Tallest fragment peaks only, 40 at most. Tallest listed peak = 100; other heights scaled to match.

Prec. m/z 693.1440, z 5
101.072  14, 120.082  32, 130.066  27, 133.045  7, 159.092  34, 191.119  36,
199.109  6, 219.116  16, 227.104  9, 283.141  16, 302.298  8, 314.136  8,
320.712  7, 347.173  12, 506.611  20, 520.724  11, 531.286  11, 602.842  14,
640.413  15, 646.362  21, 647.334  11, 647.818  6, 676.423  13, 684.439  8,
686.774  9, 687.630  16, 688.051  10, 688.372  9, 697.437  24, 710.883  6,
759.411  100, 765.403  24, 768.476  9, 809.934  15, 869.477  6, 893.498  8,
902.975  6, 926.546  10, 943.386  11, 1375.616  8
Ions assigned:
531.286 → y5
765.403 → y7 +PH
893.498 → y8 +K
602.842 → y11(2+) +PTI
646.362 → y12(2+) +S
710.883 → y13(2+) +E
759.411 → y14(2+) +P
506.611 → y14(3+)
809.934 → y15(2+) +T
902.975 → y16(2+) +W
219.116 → b2 +AF
347.173 → b3 +Q
1375.616 → b12
191.119 → a2
199.109 → int(TP)
227.104 → int(PE)
283.141 → int(PAN)
314.136 → int(PES)
101.072 → imm. Q
120.082 → imm. F
133.045 → imm. C(cam)
159.092 → imm. W
Shortlist:
1) AFQFVEAHGEVC(cam)PANWTPESPTIKPHPTASR (0.90)
Modifications: carbamidomethylation on C12 | Chemical formula: C155H229N43O46S | Calculated monoisotopic mass: 3460.6623 Da | Precursor mass error: +6.2 ppm | Explained intensity: 67% | Cleavages seen: 12 of 30 | Source protein: Thioredoxin-dependent peroxide reductase, mitochondrial (PRDX3, P35705) | Protein's organism: Bos taurus | Order taken from the database: A1-F2, F4-C12, P13-N15, P21-I23, P25-H26, P27-R31

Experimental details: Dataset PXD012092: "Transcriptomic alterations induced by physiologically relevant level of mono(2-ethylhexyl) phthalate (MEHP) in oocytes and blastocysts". The sample derives from Bos taurus. Pooled oocytes lysed in 8 M urea, reduced, alkylated, trypsin digested, desalted on Oasis HLB; nanoAcquity UPLC with a T3 HSS C18 column and a 155 min gradient; Q Exactive HF, DDA Top20. Conditions of this sample: material: in vitro matured oocytes (pool of 200). The proteins were cleaved with trypsin.